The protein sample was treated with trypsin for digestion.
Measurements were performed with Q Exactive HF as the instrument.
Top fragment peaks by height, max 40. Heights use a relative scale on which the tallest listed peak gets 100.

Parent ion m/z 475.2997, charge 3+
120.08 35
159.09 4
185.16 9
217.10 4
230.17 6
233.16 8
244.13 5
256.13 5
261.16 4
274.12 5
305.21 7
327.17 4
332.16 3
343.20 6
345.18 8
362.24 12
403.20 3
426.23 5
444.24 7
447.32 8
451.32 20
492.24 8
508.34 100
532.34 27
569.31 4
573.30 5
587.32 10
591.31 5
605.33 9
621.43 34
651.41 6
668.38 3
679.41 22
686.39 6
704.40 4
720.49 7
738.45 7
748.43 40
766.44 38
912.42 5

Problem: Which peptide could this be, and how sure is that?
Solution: IFTTAAVVLGK[TMTpro] (99%)

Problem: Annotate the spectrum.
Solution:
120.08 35 imm F
159.09 4 none
185.16 9 none
217.10 4 none
230.17 6 none
233.16 8 a2
244.13 5 internal TAA
256.13 5 none
261.16 4 b2
274.12 5 none
305.21 7 intact tag
327.17 4 none
332.16 3 none
343.20 6 internal TAAV
345.18 8 internal TTAA
362.24 12 none
403.20 3 none
426.23 5 none
444.24 7 none
447.32 8 none
451.32 20 y1
492.24 8 none
508.34 100 y2
532.34 27 none
569.31 4 none
573.30 5 none
587.32 10 b6-H2O
591.31 5 none
605.33 9 b6
621.43 34 y3
651.41 6 none
668.38 3 none
679.41 22 none
686.39 6 b7-H2O
704.40 4 b7
720.49 7 y4
738.45 7 none
748.43 40 none
766.44 38 none
912.42 5 none

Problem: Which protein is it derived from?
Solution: Ras-specific guanine nucleotide-releasing factor 2 (Rasgrf2, Q99JE4), residues 671 to 681; number of other genes with the same peptide: 1.

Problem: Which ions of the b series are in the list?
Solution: b2, b6 and b7.

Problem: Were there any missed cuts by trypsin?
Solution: Zero.